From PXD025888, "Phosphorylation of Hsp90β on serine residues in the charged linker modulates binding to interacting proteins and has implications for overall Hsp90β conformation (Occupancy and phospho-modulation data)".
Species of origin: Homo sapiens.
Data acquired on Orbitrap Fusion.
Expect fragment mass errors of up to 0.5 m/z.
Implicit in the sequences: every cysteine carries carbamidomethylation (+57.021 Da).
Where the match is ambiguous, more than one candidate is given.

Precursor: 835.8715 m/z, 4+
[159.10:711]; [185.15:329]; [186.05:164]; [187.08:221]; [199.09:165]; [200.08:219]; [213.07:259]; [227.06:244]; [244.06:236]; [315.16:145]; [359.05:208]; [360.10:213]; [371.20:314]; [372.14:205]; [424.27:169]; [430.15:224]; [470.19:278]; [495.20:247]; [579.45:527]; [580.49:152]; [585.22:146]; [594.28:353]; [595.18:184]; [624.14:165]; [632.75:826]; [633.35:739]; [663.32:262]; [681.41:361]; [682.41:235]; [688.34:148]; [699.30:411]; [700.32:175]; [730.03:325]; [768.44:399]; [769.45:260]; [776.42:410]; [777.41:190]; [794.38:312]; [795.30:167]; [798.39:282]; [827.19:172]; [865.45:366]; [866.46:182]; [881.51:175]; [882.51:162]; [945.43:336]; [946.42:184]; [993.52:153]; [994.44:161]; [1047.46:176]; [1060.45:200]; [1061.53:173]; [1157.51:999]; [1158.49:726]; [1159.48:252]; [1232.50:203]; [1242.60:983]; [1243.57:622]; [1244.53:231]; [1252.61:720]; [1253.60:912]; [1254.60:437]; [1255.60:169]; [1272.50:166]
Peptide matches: {"ASAGHAVSIAQDDAGADDWETDPDFVNDVSEK(+8)": "very high"}
Modified residues: a heavy SILAC label on K32
Calculated mass: 3339.4531 Da
Protein: Src substrate cortactin (CTTN, Q14247)
Protein positions: 4-35
Protein's organism: Homo sapiens
Stretches of unproven order: A1-H5, D12-D18, W19-D22, S30-K32
Fragment ions:
y3: 371.20
y4: 470.19
y5: 585.22
y6: 699.30
y7: 798.39
y8: 945.43
y9: 1060.45
y10: 1157.51
y10++: 579.45
b5: 424.27
b6: 495.20
b7: 594.28
b8: 681.41
b9: 794.38
b10: 865.45
b11: 993.52
b18++: 827.19
b8-H2O: 663.32
b9-H2O: 776.42
b5++ or b3-NH3: 213.07
y11 or b25++: 1272.50
b7 M+1: 595.18
y6 M+1: 700.32
b9-H2O M+1: 777.41
b9 M+1: 795.30
b10 M+1: 866.46
y8 M+1: 946.42
y10 M+1: 1158.49